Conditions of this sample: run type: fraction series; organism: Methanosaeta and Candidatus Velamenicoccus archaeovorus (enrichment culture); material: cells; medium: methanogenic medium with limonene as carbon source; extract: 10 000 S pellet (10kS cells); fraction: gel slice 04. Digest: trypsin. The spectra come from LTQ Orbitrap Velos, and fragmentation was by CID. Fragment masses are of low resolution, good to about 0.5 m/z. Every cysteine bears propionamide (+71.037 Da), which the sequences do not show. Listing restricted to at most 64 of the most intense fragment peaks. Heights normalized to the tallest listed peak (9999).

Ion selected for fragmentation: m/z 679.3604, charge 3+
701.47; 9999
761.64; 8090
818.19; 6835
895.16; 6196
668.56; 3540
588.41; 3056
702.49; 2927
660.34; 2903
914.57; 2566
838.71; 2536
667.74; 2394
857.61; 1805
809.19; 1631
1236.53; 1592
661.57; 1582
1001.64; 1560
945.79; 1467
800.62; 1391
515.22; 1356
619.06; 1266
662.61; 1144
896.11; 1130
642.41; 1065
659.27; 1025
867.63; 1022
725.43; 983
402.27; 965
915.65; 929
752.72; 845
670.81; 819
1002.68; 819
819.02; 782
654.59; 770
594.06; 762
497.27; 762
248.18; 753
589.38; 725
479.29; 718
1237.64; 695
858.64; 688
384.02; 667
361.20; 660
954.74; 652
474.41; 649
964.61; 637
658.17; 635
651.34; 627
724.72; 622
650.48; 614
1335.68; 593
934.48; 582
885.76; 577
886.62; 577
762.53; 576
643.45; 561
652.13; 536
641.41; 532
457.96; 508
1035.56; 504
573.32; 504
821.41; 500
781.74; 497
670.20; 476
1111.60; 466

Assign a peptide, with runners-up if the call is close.
GASSVLYGDNASGGVINIITK
Conf.: almost certain, 99%
Also possible: none

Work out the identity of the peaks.
248.18 y2; 361.20 y3; 402.27 b5; 457.96 y9^2; 474.41 y4; 497.27 b6-H2O; 515.22 b6; 588.41 y5; 589.38 y5 iso1; 594.06 y12^2; 619.06 b14^2; 642.41 y13-H2O^2; 651.34 y13^2; 659.27 b15-H2O^2; 660.34 b7-H2O; 668.56 b15^2; 701.47 y6; 702.49 y6 iso1; 761.64 y15^2; 800.62 y7; 809.19 y16-H2O^2; 818.19 y16^2; 838.71 b18^2; 857.61 y8; 858.64 y8 iso1; 867.63 y17^2; 895.16 b19^2; 914.57 y9; 915.65 y9 iso1; 945.79 b20^2 or y19-H2O^2; 954.74 y19^2; 1001.64 y10; 1002.68 y10 iso1; 1035.56 b11; 1236.53 b14; 1237.64 b14 iso1; 1335.68 b15

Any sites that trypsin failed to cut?
None were missed.

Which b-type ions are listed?
b5, b6, b11, b14, b15, b18 and b19.

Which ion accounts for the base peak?
Ion: y6. m/z: 701.47. Corresponds to the last 6 residues (INIITK), charge 1+.

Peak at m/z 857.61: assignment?
m/z 857.61 is assigned as y8, that is, the last 8 residues (GVINIITK), charge 1+.